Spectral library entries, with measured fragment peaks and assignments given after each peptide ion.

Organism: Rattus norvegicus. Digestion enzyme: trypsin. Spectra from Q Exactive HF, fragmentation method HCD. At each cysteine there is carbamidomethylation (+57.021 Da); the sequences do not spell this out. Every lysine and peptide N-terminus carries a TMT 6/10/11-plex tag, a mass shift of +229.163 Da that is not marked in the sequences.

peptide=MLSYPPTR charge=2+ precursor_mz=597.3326
101.072  9% / 110.072  67% /
112.087  9% <R-NH3 immonium> / 115.087  6% /
116.071  6% / 120.081  13% /
136.076  24% <Y immonium> / 140.082  11% /
158.093  7% <y1-NH3> / 175.119  67% <y1> /
175.156  8% / 188.160  9% /
230.171  100% <whole tag> / 235.119  7% /
248.181  46% / 276.167  23% <y2> /
304.305  9% / 343.256  8% /
345.199  14% / 361.213  21% <b1> /
376.276  43% / 410.243  9% /
442.197  8% / 447.315  9% /
453.247  29% <y4-NH3> / 457.300  11% /
458.282  18% / 462.249  10% /
463.314  6% / 470.273  15% <y4> /
474.303  10% <b2> / 483.815  7% /
489.364  16% / 490.364  17% /
514.288  7% / 533.877  11% /
547.872  21% / 561.329  21% <b3> /
564.839  9% / 570.384  9% /
575.322  12% / 582.957  7% /
587.348  6% / 588.335  17% <p-H2O++> /
588.821  8% <p-NH3++> / 696.398  8% <a4> /
702.376  14% / 703.379  22% /
706.382  11% <b4-H2O> / 720.373  10% <y6> /
724.396  42% <b4> / 816.445  9% /
818.486  6% / 833.456  17% <y7> /
918.478  14% / 963.562  7% /
964.503  10% / 1019.529  9% <b7> /
1020.546  9% / 1033.598  6% /
1034.601  27% / 1035.592  45% /
1036.550  41% / 1039.532  21%
Estimated probability: 99%